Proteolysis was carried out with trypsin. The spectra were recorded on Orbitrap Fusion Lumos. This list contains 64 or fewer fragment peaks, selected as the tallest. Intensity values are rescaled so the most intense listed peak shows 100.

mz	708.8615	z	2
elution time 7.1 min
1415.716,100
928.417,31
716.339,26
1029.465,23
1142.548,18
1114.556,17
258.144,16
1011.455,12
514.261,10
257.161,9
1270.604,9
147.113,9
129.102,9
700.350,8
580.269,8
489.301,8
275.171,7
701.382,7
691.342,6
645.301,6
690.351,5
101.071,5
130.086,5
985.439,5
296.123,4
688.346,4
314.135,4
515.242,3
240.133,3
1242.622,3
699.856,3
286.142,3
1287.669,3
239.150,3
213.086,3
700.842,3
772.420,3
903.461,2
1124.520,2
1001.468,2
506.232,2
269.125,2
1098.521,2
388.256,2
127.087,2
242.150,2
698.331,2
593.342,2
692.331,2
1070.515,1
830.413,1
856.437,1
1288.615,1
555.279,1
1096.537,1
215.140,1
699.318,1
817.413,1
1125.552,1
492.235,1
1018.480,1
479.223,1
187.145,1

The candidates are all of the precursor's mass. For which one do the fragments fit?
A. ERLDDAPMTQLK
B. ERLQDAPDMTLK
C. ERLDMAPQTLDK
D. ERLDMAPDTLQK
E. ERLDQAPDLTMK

Option: D; peptide: ERLDMAPDTLQK.

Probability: 0.99
Fragment assignments:
| m/z | ion |
|---|---|
| 147.113 | y1 |
| 275.171 | y2 |
| 388.256 | y3 |
| 489.301 | y4 |
| 701.382 | y6 |
| 772.420 | y7 |
| 903.461 | y8 |
| 1018.480 | y9 |
| 1287.669 | y11 |
| 514.261 | b4 |
| 645.301 | b5 |
| 716.339 | b6 |
| 928.417 | b8 |
| 1029.465 | b9 |
| 1142.548 | b10 |
| 1270.604 | b11 |
| 129.102 | y1-18 |
| 130.086 | y1-17 |
| 257.161 | y2-18 |
| 258.144 | y2-17 |
| 1001.468 | y9-17 |
| 269.125 | b2-17 |
| 698.331 | b6-18 |
| 699.318 | b6-17 |
| 1011.455 | b9-18 |
| 506.232 | b9-18^2 |
| 688.346 | a6 |
| 1114.556 | a10 |
| 699.856 | p-18^2 |
| 700.350 | p-17^2 |
| 187.145 | int(TL-28) |
| 213.086 | int(PD) |
| 215.140 | int(TL) |
| 242.150 | int(LQ) |
| 296.123 | int(PDT-18) |
| 314.135 | int(PDT) |
| 555.279 | int(PDTLQ) |
| 101.071 | immonium Q |